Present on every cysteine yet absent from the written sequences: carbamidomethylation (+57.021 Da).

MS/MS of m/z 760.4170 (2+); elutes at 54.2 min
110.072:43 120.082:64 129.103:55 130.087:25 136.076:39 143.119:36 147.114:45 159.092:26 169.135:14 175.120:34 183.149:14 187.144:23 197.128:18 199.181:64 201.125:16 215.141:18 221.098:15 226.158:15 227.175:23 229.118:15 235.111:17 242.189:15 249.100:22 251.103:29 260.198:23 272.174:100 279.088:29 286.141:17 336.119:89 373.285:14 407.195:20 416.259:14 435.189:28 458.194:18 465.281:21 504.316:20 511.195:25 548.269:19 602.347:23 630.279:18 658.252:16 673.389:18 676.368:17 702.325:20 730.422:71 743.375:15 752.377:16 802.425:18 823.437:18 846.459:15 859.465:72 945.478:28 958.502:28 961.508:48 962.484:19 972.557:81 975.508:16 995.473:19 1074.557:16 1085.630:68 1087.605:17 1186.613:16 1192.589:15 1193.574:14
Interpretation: unidentified
Precursor neutral mass: 1518.819 Da

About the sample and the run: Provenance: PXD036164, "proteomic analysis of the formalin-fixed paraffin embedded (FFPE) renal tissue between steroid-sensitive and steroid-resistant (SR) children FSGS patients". Sample from Homo sapiens. Recorded for this sample: material: kidney biopsy, formalin-fixed paraffin-embedded; clinical group: focal segmental glomerulosclerosis (children). Enzymatic digestion was performed using trypsin. Mass spectrometer Q Exactive HF, fragmentation HCD.